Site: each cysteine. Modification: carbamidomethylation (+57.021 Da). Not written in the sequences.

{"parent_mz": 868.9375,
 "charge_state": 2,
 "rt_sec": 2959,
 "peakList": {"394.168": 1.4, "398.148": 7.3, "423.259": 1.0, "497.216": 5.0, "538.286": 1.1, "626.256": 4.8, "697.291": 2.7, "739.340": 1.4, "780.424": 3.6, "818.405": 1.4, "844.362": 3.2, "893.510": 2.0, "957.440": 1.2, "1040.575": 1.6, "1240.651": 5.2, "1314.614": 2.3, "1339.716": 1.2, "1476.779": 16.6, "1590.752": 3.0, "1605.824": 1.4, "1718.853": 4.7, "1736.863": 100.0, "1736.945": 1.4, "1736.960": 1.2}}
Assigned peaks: 398.148: b3, 423.259: y3, 497.216: b4, 538.286: y4, 626.256: b5, 697.291: b6, 739.340: b12²⁺, 780.424: y6, 844.362: b7, 893.510: y7, 957.440: b8, 1040.575: y8, 1240.651: y10, 1314.614: b11, 1339.716: y11, 1476.779: y12, 1590.752: b13, 1605.824: y13, 1736.863: precursor
Candidate: MEHVEAFINKDYLK - confident, 99%
Modified residues: none
Error: +0.1 ppm
Intensity explained: 94%
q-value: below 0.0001
Order not fixed by the main ion series: N9-K10

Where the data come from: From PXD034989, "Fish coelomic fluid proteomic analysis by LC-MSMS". Protease used: trypsin. Mass spectrometer: timsTOF Pro.